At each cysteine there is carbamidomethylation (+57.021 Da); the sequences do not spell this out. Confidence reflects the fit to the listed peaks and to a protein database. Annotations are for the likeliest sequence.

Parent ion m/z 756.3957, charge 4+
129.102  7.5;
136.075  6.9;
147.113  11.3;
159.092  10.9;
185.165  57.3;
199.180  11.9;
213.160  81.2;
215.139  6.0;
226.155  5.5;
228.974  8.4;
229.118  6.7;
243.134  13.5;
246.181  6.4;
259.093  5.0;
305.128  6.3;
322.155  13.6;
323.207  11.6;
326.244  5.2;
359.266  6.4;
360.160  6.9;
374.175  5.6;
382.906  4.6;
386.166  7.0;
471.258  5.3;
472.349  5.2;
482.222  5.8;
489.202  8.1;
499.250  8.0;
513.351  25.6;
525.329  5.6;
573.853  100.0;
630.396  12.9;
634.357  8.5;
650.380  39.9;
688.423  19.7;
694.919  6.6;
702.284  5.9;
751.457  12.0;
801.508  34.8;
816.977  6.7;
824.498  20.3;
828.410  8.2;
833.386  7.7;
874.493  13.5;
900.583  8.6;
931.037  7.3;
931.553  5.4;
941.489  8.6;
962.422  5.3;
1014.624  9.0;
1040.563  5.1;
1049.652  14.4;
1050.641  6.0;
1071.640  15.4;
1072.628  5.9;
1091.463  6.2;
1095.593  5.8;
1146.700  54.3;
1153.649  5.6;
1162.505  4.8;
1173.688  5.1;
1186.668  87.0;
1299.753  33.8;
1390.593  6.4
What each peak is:
y4 513.351
y7 824.498
y9 1049.652
y9(2+) 525.329
y10 1146.700
y10(2+) 573.853
y10(3+) 382.906
y11(2+) 630.396
y12(2+) 694.919
y13(2+) 751.457
y14(2+) 816.977
y15(2+) 874.493
y16(2+) 931.037
y19(2+) 1095.593
b7 833.386
b8 962.422
b9 1091.463
b10 1162.505
b6-H2O 702.284
a2 322.155
internal-PPK 323.207
internal-LDM 360.160
internal-MLE 374.175
internal-DMLE 489.202
internal-PPKPVD 634.357
immonium Y 136.075
immonium W 159.092
Peptide candidates: {"WYN[+0.9840]GPTLEEALDMLEIPPKPVDKPLR": 0.90}
Mods: deamidation on N3
Precursor mass error: +0.5 ppm
Explained intensity: 41%
Bonds covered: 13 of 25
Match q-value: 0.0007
Observed mass: 3021.554 Da

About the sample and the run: Conditions of this sample: organism: Metallosphaera javensis; material: whole cells; treatment: none (host monoculture). Digestion: trypsin. Peptides were fragmented with HCD and the spectra were recorded on Orbitrap Exploris 480.